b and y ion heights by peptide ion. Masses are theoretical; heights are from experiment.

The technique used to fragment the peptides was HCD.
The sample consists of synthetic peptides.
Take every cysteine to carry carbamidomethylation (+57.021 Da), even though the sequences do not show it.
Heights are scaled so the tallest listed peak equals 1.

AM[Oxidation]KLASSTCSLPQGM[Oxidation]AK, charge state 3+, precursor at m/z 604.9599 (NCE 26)
147.113 [0.020] <y1>
219.080 [0.020] <b2>
324.163 [0.300] <y6(2+)>
380.705 [0.030] <y7(2+)>
403.707 [0.030] <b8(2+)>
422.207 [0.050] <y4>
460.259 [0.020] <b4>
483.723 [0.030] <b9(2+)>
504.236 [0.020] <y9(2+)>
527.239 [0.050] <b10(2+)>
531.296 [0.040] <b5>
550.265 [0.040] <y5>
583.781 [0.020] <b11(2+)>
618.328 [0.030] <b6>
647.318 [1.000] <y6>
705.360 [0.020] <b7>
760.402 [0.050] <y7>
797.900 [0.020] <y15(2+)>
806.408 [0.030] <b8>
847.434 [0.100] <y8>
966.438 [0.010] <b9>
1007.465 [0.040] <y9>
1053.470 [0.070] <b10>
1166.554 [0.040] <b11>

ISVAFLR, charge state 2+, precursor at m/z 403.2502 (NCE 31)
175.119 [0.180] <y1>
201.123 [0.190] <b2>
288.203 [0.050] <y2>
435.271 [0.160] <y3>
506.309 [0.470] <y4>
605.377 [0.550] <y5>
692.409 [1.000] <y6>

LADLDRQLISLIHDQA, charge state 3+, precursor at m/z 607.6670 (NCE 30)
185.128 [0.500] <b2>
218.114 [0.040] <y2>
300.155 [0.200] <b3>
333.140 [0.040] <y3>
406.717 [0.170] <b7(2+)>
413.239 [0.020] <b4>
463.259 [0.120] <b8(2+)>
470.199 [0.570] <y4>
519.801 [0.030] <b9(2+)>
563.317 [0.040] <b10(2+)>
583.283 [0.220] <y5>
647.367 [0.070] <y11(2+)>
684.367 [0.050] <b6>
696.367 [0.140] <y6>
704.881 [0.140] <y12(2+)>
761.423 [0.250] <y13(2+)>
783.400 [0.680] <y7>
802.444 [0.030] <b14(2+)>
812.426 [0.330] <b7>
818.936 [1.000] <y14(2+)>
854.455 [0.680] <y15(2+)>
896.484 [0.170] <y8>
925.510 [0.450] <b8>
1009.568 [0.030] <y9>
1038.594 [0.040] <b9>
1125.626 [0.050] <b10>
1238.710 [0.070] <b11>
1351.794 [0.020] <b12>

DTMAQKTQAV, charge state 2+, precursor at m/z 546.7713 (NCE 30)
118.086 [0.330] <y1>
189.123 [0.520] <y2>
217.082 [0.740] <b2>
317.182 [0.040] <y3>
337.695 [0.020] <y6(2+)>
348.122 [0.340] <b3>
373.214 [0.030] <y7(2+)>
388.684 [0.030] <b7(2+)>
418.230 [0.060] <y4>
419.159 [0.280] <b4>
438.734 [0.210] <y8(2+)>
452.713 [0.040] <b8(2+)>
488.232 [0.090] <b9(2+)>
489.258 [0.010] <y9(2+)>
546.325 [0.580] <y5>
547.218 [0.070] <b5>
674.383 [0.580] <y6>
745.420 [1.000] <y7>
776.361 [0.130] <b7>
876.461 [0.380] <y8>
904.419 [0.230] <b8>
975.456 [0.150] <b9>

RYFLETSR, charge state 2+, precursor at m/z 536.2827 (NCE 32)
175.119 [0.628] <y1>
262.151 [0.103] <y2>
363.199 [0.474] <y3>
467.240 [0.167] <b3>
492.241 [0.115] <y4>
580.324 [0.256] <b4>
605.325 [0.167] <y5>
709.367 [0.744] <b5>
752.394 [0.500] <y6>
810.414 [0.308] <b6>
897.446 [0.321] <b7>
915.457 [1.000] <y7>